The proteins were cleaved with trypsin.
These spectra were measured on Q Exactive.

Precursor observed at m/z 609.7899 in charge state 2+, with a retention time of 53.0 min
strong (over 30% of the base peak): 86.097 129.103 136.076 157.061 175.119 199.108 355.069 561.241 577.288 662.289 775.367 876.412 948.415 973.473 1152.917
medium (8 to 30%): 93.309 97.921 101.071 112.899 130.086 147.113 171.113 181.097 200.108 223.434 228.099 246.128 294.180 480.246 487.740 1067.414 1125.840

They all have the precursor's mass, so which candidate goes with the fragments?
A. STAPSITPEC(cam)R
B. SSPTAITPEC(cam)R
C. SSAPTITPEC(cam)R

Choice C, SSAPTITPEC(cam)R.

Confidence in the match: firm
Identified fragments: 662.289 = y5 | 876.412 = y7 | 973.473 = y8 | 775.367 = y6 | 561.241 = y4 | 86.097 = imm. L/I | 157.061 = b2-18 | 175.119 = y1 | 199.108 = internal PT | 171.113 = internal PT-28 | 181.097 = internal PT-18 | 228.099 = b3-18